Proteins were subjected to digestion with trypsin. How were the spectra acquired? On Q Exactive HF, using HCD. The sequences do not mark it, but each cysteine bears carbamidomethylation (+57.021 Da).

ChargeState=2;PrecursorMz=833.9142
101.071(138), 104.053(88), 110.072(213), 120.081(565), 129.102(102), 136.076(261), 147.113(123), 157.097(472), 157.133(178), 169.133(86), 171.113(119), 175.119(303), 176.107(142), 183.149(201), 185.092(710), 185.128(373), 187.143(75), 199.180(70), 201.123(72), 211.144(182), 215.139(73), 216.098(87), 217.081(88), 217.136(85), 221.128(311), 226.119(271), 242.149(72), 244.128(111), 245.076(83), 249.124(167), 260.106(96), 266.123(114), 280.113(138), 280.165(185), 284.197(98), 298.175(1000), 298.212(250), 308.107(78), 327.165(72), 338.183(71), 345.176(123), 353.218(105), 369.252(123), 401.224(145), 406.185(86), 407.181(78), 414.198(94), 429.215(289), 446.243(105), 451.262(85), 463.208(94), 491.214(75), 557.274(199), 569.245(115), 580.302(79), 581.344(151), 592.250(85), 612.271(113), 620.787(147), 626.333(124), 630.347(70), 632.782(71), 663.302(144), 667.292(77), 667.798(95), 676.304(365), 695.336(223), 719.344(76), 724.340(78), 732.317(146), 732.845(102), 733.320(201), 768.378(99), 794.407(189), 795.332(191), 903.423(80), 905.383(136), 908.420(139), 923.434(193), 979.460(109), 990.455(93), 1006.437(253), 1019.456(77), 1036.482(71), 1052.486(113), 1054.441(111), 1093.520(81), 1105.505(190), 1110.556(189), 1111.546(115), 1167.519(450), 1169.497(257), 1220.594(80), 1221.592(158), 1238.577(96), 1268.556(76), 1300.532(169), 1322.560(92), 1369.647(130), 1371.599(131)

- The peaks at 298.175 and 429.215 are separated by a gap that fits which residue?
  They sit 131.040 apart, and that matches methionine (M) (residue mass 131.040).

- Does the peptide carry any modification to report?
  No.

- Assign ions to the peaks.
  - 581.344: y5
- 1110.556: y10
- 1369.647: y12
- 185.092: b2
- 298.175: b3
- 429.215: b4
- 557.274: b5
- 612.271: b11 2+
- 676.304: b12 2+
- 732.845: b13 2+
- 185.128: y2-H2O
- 298.212: y3-H2O
- 1093.520: y10-NH3
- 1220.594: y11-H2O
- 1221.592: y11-NH3
- 280.165: b3-H2O
- 667.292: b12-H2O 2+
- 667.798: b12-NH3 2+
- 724.340: b13-NH3 2+
- 157.097: a2
- 101.071: immonium Q
- 104.053: immonium M
- 110.072: immonium H

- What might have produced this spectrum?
  SPIMQGNTEQHQLAL
Certainty: high, 99%
Other candidates: nothing close

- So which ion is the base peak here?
  What appears at m/z 298.175 is b3, namely the first 3 residues (SPI), charge 1+.

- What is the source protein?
  Cyclin-dependent kinase 9 (CDK9, P50750), residues 226 to 240.